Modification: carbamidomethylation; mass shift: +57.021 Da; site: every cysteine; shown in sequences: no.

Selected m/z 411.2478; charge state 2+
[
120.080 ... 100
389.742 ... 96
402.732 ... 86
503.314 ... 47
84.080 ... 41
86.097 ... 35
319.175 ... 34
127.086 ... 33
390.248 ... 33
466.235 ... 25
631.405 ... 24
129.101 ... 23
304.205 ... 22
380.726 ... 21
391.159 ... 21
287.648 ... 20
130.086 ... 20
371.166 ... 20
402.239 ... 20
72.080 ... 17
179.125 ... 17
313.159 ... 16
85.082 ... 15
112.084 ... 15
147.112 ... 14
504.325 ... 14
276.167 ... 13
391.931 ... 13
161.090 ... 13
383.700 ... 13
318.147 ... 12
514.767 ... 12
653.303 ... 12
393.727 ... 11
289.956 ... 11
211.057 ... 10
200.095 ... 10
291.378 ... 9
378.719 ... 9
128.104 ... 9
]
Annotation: no ion series assigned
Top candidate: unknown

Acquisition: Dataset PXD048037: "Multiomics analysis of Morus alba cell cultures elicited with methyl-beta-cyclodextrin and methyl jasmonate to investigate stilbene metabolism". The sample analysed here came from Morus alba. Recorded for this sample: material: suspension culture cells; extract: total protein, phenol extraction, tryptic digest. Digestion: trypsin. Mass spectrometer: 6550 iFunnel Q-TOF LC/MS. Fragmentation method: CID.